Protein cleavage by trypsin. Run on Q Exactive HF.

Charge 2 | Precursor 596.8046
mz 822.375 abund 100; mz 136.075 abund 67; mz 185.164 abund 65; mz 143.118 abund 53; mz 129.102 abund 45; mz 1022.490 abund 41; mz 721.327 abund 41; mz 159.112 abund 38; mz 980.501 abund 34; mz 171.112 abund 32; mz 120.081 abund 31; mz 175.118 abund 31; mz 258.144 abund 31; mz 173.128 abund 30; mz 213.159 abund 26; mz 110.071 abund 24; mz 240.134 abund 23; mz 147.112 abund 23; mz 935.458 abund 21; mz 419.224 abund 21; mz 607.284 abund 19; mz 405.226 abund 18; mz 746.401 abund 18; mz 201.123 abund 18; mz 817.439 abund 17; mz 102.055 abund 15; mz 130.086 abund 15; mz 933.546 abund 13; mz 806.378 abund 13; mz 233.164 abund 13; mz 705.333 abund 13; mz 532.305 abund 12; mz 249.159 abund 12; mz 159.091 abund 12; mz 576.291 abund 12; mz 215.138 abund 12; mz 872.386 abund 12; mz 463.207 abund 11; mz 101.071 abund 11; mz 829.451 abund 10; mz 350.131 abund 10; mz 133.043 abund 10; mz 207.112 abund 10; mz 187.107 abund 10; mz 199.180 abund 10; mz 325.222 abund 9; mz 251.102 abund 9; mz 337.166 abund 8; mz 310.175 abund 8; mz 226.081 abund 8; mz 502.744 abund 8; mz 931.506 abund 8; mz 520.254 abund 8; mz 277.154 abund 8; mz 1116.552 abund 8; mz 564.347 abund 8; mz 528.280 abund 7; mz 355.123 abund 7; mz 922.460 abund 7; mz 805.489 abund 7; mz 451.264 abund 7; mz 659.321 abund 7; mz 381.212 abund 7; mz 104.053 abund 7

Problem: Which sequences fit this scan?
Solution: GLSLTNSDVMR
Certainty: very strong

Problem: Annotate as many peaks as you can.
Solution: imm M = 104.053 | a2 = 143.118 | b2 = 171.112 | y1 = 175.118 | b3-18 = 240.134 | b3 = 258.144 | y3 = 405.226 | y9-18^2 = 502.744 | y4 = 520.254 | y5 = 607.284 | y6 = 721.327 | y7 = 822.375 | y8 = 935.458 | y9 = 1022.490

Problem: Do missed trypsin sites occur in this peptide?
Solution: No missed cleavages.

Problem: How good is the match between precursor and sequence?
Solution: Calculated m/z 596.8032 implies an error of +2.4 ppm.

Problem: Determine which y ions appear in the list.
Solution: y1, y3, y4, y5, y6, y7, y8 and y9.

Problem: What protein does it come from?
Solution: Ubiquitin carboxyl-terminal hydrolase (LOC116288747, A0A6P8HFT1, Actinia tenebrosa), residues 126 to 136.